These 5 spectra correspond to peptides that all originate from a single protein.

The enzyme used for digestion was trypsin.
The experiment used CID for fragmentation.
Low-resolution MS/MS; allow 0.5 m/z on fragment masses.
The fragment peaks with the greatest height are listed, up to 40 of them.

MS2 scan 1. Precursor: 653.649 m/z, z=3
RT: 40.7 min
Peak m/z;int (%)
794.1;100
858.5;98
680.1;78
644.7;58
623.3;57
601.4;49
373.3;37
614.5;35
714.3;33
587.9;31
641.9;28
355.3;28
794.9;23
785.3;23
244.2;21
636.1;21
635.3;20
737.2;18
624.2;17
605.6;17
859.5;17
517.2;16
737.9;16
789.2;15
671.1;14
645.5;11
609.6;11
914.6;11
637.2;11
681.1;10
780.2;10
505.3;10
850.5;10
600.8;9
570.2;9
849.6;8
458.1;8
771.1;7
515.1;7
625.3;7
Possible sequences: {"LRGGDAGSSDEEAIDIEPK": "near certain"}
Peak identities: 244.2 (y2 +PK), 373.3 (y3 +E), 601.4 (y5 +DI), 785.3 (y7 +AI), 458.1 (y8 2+ +E), 570.2 (b6), 587.9 (b12 2+), 680.1 (b14 2+ +AI), 737.2 (b15 2+ +D), 794.1 (b16 2+ +I), 858.5 (b17 2+ +E), 849.6 (b17-H2O 2+), 614.5 (b13-H2O 2+ or y11-H2O 2+), 623.3 (y11 2+ or b13 2+), 714.3 (y6 or b8), 914.6 (y8 or y18-H2O 2+)

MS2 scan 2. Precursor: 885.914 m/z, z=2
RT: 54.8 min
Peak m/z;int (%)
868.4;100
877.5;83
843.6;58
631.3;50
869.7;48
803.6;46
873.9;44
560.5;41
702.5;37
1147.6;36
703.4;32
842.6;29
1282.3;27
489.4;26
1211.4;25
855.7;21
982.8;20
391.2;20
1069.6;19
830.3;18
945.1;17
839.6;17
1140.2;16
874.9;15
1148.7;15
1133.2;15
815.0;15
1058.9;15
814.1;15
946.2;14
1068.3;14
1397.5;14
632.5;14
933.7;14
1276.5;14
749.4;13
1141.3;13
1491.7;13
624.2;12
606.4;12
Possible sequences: {"AEFFESQETAAANLDK": "near certain"}
Peak identities: 489.4 (y4), 560.5 (y5 +A), 631.3 (y6 +A), 702.5 (y7 +A), 803.6 (y8 +T), 1147.6 (y11 +SQE), 624.2 (b5), 839.6 (b7 +SQ), 1069.6 (b9 +ET), 606.4 (b5-H2O), 1491.7 (b14-H2O), 632.5 (y6 13C), 1148.7 (y11 13C)

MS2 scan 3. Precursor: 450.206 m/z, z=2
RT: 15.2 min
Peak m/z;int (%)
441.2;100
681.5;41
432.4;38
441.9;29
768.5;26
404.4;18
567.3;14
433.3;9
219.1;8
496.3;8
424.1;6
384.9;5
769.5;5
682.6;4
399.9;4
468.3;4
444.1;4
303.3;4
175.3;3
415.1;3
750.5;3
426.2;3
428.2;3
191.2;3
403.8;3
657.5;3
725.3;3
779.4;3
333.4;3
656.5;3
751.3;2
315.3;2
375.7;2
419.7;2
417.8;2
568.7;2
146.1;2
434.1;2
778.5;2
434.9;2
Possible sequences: {"MSNYTQR": "near certain"}
Peak identities: 175.3 (y1 +R), 303.3 (y2 +Q), 404.4 (y3 +T), 567.3 (y4 +Y), 681.5 (y5 +N), 768.5 (y6 +S), 384.9 (y6 2+), 219.1 (b2 +MS), 333.4 (b3 +N), 496.3 (b4 +Y), 725.3 (b6 +TQ), 750.5 (y6-H2O), 315.3 (b3-H2O), 191.2 (a2), 468.3 (a4), 441.2 (precursor-H2O 2+), 682.6 (y5 13C), 769.5 (y6 13C)

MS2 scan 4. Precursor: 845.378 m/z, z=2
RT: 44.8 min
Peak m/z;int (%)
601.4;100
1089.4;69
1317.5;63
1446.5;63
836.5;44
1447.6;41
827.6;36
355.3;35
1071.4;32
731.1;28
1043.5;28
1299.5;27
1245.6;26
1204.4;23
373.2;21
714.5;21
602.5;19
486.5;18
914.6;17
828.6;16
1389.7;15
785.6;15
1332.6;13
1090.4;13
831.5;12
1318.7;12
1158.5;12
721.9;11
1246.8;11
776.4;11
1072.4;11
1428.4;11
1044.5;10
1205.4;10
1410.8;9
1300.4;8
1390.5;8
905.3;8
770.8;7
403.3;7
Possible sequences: {"GGDAGSSDEEAIDIEPK": "near certain"}
Peak identities: 373.2 (y3 +EPK), 486.5 (y4 +I), 601.4 (y5 +D), 714.5 (y6 +I), 785.6 (y7 +A), 914.6 (y8 +E), 1043.5 (y9 +E), 1158.5 (y10 +D), 1245.6 (y11 +S), 1332.6 (y12 +S), 1389.7 (y13 +G), 731.1 (y14 2+ +A), 776.4 (b9), 905.3 (b10 +E), 1089.4 (b12 +AI), 1204.4 (b13 +D), 1317.5 (b14 +I), 1446.5 (b15 +E), 721.9 (y14-H2O 2+), 1071.4 (b12-H2O), 1299.5 (b14-H2O), 1428.4 (b15-H2O), 836.5 (precursor-H2O 2+), 602.5 (y5 13C), 1044.5 (y9 13C), 1072.4 (b12-H2O 13C), 1090.4 (b12 13C), 1205.4 (b13 13C), 1246.8 (y11 13C), 1300.4 (b14-H2O 13C), 1318.7 (b14 13C), 1447.6 (b15 13C)

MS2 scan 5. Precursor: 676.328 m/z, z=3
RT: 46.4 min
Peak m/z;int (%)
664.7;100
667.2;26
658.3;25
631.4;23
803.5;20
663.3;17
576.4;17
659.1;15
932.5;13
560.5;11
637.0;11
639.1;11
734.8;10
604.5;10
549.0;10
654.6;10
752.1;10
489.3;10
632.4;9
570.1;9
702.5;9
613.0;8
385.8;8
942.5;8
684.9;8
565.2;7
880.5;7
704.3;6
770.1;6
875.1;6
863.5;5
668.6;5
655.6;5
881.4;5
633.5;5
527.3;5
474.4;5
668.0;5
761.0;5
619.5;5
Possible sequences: {"QKAEFFESQETAAANLDK": "near certain"}
Peak identities: 489.3 (y4), 560.5 (y5 +A), 631.4 (y6 +A), 702.5 (y7 +A), 803.5 (y8 +T), 639.1 (y12 2+), 880.5 (b7), 613.0 (b10 2+ +SQE), 663.3 (b11 2+ +T), 734.8 (b13 2+ +AA), 770.1 (b14 2+ +A), 863.5 (b7-NH3), 654.6 (b11-H2O 2+), 761.0 (b14-H2O 2+), 576.4 (a5), 632.4 (y6 13C), 881.4 (b7 13C)

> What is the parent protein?
Methionine--tRNA ligase (metG, A0A1M5ZXV0, Butyrivibrio fibrisolvens).

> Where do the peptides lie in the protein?
MSNYTQR (166-172), QKAEFFESQETAAANLDK (528-545), AEFFESQETAAANLDK (530-545), LRGGDAGSSDEEAIDIEPK (562-580), GGDAGSSDEEAIDIEPK (564-580).

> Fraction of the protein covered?
44 out of 688 residues (6%).